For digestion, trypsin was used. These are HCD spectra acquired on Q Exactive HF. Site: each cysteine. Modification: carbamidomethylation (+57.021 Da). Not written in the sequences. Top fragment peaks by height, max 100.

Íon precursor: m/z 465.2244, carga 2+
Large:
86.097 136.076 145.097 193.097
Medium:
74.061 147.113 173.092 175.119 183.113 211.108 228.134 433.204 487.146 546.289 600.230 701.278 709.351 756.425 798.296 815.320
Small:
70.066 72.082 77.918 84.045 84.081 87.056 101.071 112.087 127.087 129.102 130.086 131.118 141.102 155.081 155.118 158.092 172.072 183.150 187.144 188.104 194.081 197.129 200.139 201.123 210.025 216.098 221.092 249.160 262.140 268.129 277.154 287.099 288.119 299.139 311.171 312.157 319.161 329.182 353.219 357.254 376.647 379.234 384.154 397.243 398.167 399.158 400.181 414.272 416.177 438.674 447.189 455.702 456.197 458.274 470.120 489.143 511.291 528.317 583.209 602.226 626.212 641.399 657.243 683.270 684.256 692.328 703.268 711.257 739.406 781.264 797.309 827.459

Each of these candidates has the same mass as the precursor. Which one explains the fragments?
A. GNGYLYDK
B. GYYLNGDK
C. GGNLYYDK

B = GYYLNGDK. Match counts for b and y ions: 3 for A, 8 for B and 2 for C.

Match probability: 90%
Annotated peaks: 86.10 [imm. L/I] | 136.08 [imm. Y] | 193.10 [a2] | 709.35 [y6] | 228.13 [int. LN] | 433.20 [y4] | 546.29 [y5] | 147.11 [y1] | 249.16 [int. YL-CO] | 319.16 [y3] | 129.10 [y1-H2O] | 221.09 [b2] | 84.08 [imm. K-NH3] | 200.14 [int. LN-CO] | 416.18 [y4-NH3] | 130.09 [y1-NH3] | 262.14 [y2] | 277.15 [int. YL] | 87.06 [imm. N] | 172.07 [int. NG] | 287.10 [int. NGD] | 692.33 [y6-NH3] | 384.15 [b3] | 400.18 [int. LNGD]